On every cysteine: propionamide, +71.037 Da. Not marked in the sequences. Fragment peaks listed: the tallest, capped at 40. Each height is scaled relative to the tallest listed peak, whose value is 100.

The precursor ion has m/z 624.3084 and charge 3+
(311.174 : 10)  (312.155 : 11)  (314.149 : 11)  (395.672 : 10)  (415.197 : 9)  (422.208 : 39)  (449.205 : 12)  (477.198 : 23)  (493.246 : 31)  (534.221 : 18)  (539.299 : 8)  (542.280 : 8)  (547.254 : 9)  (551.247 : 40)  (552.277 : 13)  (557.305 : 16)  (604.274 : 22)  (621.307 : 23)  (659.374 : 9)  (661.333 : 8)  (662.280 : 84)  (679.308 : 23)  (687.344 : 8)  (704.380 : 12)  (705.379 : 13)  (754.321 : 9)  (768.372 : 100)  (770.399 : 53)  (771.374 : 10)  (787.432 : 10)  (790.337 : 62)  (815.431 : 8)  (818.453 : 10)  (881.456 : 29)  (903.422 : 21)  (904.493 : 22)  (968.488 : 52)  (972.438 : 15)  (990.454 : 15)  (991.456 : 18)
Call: DPYTGQQISLFQAM(ox)QK
Conf.: confident
Formula: C82H127N21O27S; Mass error: +5.5 ppm; Bonds covered: 10 of 15; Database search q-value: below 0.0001; Measured neutral mass: 1869.903 Da
Annotation: internal GQQ (314.149) | internal TGQQ (415.197) | y3 (422.208) | a4 (449.205) | b4 (477.198) | y4 (493.246) | b5 (534.221) | internal PYTGQ (547.254) | y5-CH4SO (557.305) | y5-NH3 (604.274) | y5 (621.307) | b6 (662.280) | y6 (768.372) | b7 (790.337) | y7 (881.456) | b8 (903.422) | y8-CH4SO (904.493) | y8 (968.488) | b9-H2O (972.438) | b9 (990.454) | b9 isotope (991.456)

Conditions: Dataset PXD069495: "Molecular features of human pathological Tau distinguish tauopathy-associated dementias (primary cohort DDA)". Organism of origin: Homo sapiens. Recorded for this sample: material: cerebral cortex; clinical group: chronic traumatic encephalopathy; extract: sarkosyl-insoluble fraction. For digestion, trypsin was used. Instrument used: timsTOF Pro.